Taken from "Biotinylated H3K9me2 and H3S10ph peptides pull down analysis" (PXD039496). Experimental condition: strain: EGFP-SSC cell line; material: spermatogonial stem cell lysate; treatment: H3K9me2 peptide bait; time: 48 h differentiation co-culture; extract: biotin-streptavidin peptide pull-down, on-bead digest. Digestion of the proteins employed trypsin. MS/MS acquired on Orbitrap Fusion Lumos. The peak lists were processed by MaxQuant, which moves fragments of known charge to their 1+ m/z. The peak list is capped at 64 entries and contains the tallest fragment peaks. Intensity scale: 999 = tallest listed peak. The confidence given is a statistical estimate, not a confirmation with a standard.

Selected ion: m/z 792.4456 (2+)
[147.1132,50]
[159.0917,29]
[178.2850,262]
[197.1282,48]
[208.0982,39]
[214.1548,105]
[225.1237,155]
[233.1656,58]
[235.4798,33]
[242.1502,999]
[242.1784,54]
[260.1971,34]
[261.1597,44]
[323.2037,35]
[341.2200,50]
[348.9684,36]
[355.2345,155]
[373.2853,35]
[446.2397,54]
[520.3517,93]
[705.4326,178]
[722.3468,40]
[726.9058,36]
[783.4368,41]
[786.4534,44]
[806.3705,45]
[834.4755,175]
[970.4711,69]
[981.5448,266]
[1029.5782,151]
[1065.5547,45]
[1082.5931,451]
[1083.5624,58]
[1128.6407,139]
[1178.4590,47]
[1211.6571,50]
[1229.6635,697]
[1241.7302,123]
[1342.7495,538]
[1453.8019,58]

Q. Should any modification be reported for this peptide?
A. No reportable modification.

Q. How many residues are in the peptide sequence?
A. Residue count: 13.

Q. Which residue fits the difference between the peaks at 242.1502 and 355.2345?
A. Spacing 113.0843 -> leucine or isoleucine (L/I), residue mass 113.0841.

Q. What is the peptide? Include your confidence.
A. IQIFTFEGQFLLK (confident, 99%)

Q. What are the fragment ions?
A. 147.1132 [y1], 214.1548 [a2], 225.1237 [b2-NH3], 233.1656 [int. IF-CO], 242.1502 [b2], 260.1971 [y2], 261.1597 [int. IF], 355.2345 [b3], 373.2853 [y3], 446.2397 [int. GQFL], 520.3517 [y4], 705.4326 [y6], 726.9058 [y12-H2O++], 783.4368 [precursor-H2O++], 834.4755 [y7], 981.5448 [y8], 1082.5931 [y9], 1211.6571 [y10-H2O], 1229.6635 [y10], 1342.7495 [y11]

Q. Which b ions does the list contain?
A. b2 and b3.